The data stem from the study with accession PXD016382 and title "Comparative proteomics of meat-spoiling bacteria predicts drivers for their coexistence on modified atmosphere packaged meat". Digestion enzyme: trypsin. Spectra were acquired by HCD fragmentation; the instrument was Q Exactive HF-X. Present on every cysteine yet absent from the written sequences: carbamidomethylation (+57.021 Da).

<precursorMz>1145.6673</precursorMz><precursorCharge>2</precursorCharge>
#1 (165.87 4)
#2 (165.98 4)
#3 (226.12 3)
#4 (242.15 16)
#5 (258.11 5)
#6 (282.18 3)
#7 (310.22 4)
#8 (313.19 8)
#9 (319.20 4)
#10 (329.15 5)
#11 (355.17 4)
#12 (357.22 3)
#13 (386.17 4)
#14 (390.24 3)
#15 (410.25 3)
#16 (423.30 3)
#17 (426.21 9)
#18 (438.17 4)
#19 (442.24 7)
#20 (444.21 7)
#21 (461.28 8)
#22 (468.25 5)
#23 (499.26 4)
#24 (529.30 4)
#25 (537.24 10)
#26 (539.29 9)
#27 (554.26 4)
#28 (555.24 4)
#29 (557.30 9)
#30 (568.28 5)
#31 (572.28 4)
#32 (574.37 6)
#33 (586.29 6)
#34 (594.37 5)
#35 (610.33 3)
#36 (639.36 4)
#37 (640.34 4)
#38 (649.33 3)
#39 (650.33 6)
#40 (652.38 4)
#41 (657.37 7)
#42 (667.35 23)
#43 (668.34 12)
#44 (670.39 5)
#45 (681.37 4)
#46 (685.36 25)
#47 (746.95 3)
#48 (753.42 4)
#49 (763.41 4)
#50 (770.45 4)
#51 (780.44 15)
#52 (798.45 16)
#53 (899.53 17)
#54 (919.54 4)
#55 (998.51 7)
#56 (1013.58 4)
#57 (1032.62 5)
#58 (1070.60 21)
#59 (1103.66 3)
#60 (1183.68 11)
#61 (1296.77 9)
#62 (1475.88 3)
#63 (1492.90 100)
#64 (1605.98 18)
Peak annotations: y3+ = 319.20, y4+ = 390.24, y5+ = 461.28, y6+ = 574.37, y9+ = 899.53, y10+ = 1013.58, y11+ = 1070.60, y12+ = 1183.68, y13+ = 1296.77, y15+ = 1492.90, y15++ = 746.95, y16+ = 1605.98, b2+ = 242.15, b3+ = 313.19, b4+ = 442.24, b5+ = 499.26, b6+ = 586.29, b7+ = 685.36, b8+ = 798.45, y15-NH3+ = 1475.88, b6-H2O+ = 568.28, b7-H2O+ = 667.35, b8-H2O+ = 780.44, a7+ = 657.37, a8+ = 770.45, int. AEG = 258.11, int. VIP = 310.22, int. QAE = 329.15, int. GSVI = 357.22, int. IPVL = 423.30, int. PVLLGN = 594.37
Rank 1: LQAEGSVIPVLLGNPEVIAATAK, 0.99
Modifications: none
Mass error: +11.2 ppm
Bonds covered: 16 of 22
Species: Brochothrix thermosphacta
Residues the ladder does not order: L1-Q2, P9-V10, P15-V17, T21-K23